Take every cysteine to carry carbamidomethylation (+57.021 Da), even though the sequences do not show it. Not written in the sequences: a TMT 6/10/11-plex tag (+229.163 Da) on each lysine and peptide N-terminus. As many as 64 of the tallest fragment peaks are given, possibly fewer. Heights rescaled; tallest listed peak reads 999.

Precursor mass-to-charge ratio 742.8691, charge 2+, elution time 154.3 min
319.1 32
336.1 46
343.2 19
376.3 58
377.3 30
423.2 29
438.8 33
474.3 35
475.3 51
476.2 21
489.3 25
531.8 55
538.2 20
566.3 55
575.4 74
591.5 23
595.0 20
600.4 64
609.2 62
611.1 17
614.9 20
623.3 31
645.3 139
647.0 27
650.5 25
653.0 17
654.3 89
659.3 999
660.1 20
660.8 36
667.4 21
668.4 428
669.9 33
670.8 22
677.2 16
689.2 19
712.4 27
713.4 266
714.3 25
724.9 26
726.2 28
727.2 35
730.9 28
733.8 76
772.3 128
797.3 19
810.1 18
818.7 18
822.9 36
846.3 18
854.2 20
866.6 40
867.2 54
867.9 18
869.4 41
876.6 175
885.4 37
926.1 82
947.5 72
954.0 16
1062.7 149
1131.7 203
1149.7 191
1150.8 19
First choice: GVDVIYADSWM
Probability: 99%
Modifications: only the fixed ones; Error: +1.1 ppm; Backbone bonds with an ion: 6 of 10; Termini: one end was not made by the enzyme
Identified fragments: 336.1 y(2), 423.2 y(3), 538.2 y(4), 609.2 y(5), 772.3 y(6), 885.4 y(7), 600.4 b(4), 713.4 b(5), 876.6 b(6), 947.5 b(7), 1062.7 b(8), 1149.7 b(9), 1131.7 b(9)-H2O, 714.3 b(5) iso1, 1150.8 b(9) iso1

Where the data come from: Species of origin: Paratrimastix pyriformis. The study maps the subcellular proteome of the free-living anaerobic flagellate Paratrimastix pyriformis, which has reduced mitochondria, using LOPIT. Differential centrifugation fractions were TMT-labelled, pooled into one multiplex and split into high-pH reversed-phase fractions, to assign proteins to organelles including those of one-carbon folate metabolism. Conditions of this sample: material: cells; tmt channels: differential centrifugation subcellular fractions (LOPIT). Protease: trypsin. Spectra were recorded on Orbitrap Fusion using CID fragmentation. Fragment masses are of low resolution, good to about 0.5 m/z.